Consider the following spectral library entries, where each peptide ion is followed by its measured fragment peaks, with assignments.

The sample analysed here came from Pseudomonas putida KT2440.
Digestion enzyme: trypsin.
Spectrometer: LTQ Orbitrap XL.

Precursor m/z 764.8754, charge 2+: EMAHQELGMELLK
110.071=51% H immonium|129.102=39% y1-H2O|130.086=28% y1-NH3|147.112=74% y1|166.965=7%|210.025=28%|260.196=54% y2|373.280=7% y3|469.186=23% b4|597.245=6% b5
599.315=73% y10++|634.834=8% y11++|690.384=21% y6|755.868=100% prec-H2O++|803.471=6% y7|877.485=6%|932.503=35% y8|1043.540=7% y9-NH3|1060.566=51% y9|1138.459=7% b10-H2O
1156.470=44% b10|1269.539=23%
Est. probability: 99%